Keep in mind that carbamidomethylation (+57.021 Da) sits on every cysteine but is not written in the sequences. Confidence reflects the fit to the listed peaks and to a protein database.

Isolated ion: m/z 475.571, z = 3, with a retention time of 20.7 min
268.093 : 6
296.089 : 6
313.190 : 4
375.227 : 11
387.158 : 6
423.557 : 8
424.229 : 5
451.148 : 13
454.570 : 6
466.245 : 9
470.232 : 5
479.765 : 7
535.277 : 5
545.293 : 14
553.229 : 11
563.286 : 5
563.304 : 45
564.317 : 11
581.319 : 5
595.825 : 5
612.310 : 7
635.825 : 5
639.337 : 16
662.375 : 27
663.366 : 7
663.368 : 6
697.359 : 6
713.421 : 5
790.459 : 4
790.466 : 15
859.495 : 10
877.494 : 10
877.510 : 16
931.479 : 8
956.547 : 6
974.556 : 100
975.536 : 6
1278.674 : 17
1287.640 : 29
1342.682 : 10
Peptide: M[Oxidation]STDPSKVSTIDK [confident]
Mods: oxidation on M1 | Cleavages seen: 9 of 12 | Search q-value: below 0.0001 | Species: Chryseobacterium nematophagum | Measured neutral mass: 1423.691 Da | Order not shown by the fragments: S9-T10, I11-K13
Peaks accounted for:
mz,ion
313.190,internal PSK
375.227,y3+
451.148,b4+
545.293,y10++
563.304,y5+
595.825,y11++
639.337,y12++
662.375,y6+
790.466,y7+
859.495,y8-H2O+
877.494,y8+
956.547,y9-H2O+
974.556,y9+

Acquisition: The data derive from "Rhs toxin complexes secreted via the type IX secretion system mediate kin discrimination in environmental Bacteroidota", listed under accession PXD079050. The sample was prepared from Chryseobacterium nematophagum. Recorded for this sample: material: culture supernatant (secreted proteins); genotype: wild type; time: overnight culture; extract: TCA precipitation. Enzyme used for proteolysis: trypsin. The spectra were recorded on timsTOF HT.